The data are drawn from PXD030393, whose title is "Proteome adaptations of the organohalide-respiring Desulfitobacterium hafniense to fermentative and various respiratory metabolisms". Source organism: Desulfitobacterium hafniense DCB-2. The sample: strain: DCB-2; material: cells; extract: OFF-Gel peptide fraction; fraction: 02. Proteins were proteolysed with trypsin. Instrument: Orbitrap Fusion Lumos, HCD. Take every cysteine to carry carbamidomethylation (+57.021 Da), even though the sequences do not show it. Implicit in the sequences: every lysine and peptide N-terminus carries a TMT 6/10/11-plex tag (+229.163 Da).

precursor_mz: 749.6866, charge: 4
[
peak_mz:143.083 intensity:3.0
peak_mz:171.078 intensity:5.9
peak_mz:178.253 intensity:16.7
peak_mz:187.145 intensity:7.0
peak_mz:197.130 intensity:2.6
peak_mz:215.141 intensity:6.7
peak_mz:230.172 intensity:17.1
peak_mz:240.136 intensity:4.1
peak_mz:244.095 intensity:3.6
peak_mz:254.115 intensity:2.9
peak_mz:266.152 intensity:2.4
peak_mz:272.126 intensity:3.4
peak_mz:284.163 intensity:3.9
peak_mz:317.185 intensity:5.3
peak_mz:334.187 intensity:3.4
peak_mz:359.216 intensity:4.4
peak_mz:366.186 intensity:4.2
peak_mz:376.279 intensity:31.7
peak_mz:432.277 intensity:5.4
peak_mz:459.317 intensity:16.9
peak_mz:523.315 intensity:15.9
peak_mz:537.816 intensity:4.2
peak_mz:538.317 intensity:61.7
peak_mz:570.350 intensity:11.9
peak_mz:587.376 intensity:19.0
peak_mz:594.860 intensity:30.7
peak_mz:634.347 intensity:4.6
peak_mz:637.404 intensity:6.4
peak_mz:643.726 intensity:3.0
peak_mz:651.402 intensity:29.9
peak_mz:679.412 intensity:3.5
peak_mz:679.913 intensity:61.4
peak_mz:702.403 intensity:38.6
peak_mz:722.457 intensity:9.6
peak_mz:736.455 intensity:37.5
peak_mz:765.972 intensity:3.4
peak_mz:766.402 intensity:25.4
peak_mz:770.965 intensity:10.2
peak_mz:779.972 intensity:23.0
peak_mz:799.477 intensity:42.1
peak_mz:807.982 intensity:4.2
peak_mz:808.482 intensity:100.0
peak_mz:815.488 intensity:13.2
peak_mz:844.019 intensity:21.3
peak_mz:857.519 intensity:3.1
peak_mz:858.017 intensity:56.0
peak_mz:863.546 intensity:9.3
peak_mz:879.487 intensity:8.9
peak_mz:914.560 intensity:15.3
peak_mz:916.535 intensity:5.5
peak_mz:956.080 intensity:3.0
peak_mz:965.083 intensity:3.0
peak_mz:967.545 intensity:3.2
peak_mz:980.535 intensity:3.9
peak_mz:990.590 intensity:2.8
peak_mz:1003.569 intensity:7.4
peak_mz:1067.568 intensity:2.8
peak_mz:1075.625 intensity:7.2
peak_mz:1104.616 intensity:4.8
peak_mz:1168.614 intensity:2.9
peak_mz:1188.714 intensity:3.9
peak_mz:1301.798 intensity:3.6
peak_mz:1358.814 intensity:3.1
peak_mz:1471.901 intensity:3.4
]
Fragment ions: y1+ at 376.279, y2+ at 523.315, y4+ at 766.402, y5+ at 879.487, y6+ at 980.535, y7+ at 1067.568, y8+ at 1168.614, b1+ at 359.216, b3+ at 863.546, b3++ at 432.277, b5+ at 1075.625, b5++ at 538.317, b6+ at 1188.714, b6++ at 594.860, b7+ at 1301.798, b7++ at 651.402, b8+ at 1358.814, b8++ at 679.913, b9+ at 1471.901, b9++ at 736.455, b10++ at 779.972, b11++ at 808.482, b12++ at 858.017, b13++ at 914.560, b14++ at 965.083, y2-CH4SO+ at 459.317, y3-CH4SO+ at 587.376, y3-NH3+ at 634.347, y4-CH4SO+ at 702.403, y5-CH4SO+ at 815.488, y6-CH4SO+ at 916.535, y7-CH4SO+ at 1003.569, y8-CH4SO+ at 1104.616, b10-H2O++ at 770.965, b11-H2O++ at 799.477, b14-H2O++ at 956.080, int. LT-CO at 187.145, int. LT-H2O at 197.130, int. LT at 215.141, int. DQ at 244.095, int. KPD at 570.350, tag ion at 230.172
Top hit: EFKPDIIGLSGVLTSTIDQM(+15.99)K
Probability: 99%
Elemental formula: C126[13C]12H230N27[15N]3O40S | Precursor mass error: +8.4 ppm | Explained intensity: 86% | Cleavages seen: 17 of 20 | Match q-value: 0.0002 | Taxon: Desulfitobacterium hafniense | Observed mass: 2994.717 Da